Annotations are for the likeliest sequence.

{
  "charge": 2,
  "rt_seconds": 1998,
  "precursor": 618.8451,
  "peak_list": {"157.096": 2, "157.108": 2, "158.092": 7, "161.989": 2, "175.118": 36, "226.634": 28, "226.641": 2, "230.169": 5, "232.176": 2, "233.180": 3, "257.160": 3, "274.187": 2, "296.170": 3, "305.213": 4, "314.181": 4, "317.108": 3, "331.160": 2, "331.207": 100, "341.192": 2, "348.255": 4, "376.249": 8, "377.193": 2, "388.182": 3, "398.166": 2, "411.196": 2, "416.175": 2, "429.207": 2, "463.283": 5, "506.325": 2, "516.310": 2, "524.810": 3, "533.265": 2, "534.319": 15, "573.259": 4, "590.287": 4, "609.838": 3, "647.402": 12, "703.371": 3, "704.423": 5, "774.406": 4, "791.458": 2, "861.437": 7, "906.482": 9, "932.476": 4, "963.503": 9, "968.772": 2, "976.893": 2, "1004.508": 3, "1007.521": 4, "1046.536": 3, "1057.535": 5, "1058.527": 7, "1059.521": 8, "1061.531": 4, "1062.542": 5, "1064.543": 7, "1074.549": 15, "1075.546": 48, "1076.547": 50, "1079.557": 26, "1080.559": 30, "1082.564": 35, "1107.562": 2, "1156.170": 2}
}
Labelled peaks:
internal-GV	157.096
y1-H2O+	157.108
y1-NH3+	158.092
y1+	175.118
y2-NH3+	257.160
y2+	274.187
cleaved tag	305.213
y3-NH3+	314.181
internal-GSDG	317.108
y3+	331.207
a1+	348.255
b1+	376.249
y4-NH3+	429.207
b2+	463.283
a3+	506.325
b3-H2O+	516.310
y5+	533.265
b3+	534.319
y6-NH3+	573.259
y6+	590.287
parent-H2O++	609.838
b4+	647.402
y7+	703.371
b5+	704.423
y8+	774.406
b6+	791.458
y9+	861.437
b7+	906.482
b8+	963.503
Best hit: [+304.2071]-ASALGSDGVR - high
Chemical formula: C45[13C]7H90N14[15N]2O18; Theoretical neutral mass: 1235.6795 Da; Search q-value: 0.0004; Source protein: Isoform 3 of Unconventional myosin-Ic (Myo1c, Q9WTI7-3); Taxon: Mus musculus; Measured neutral mass: 1235.676 Da

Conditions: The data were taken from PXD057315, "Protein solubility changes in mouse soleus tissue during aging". Species sampled: Mus musculus. Conditions of this sample: run type: fraction series; material: soleus muscle; fraction: 54. Digest: trypsin. The instrument in this experiment was Orbitrap Exploris 480; ions were fragmented by HCD.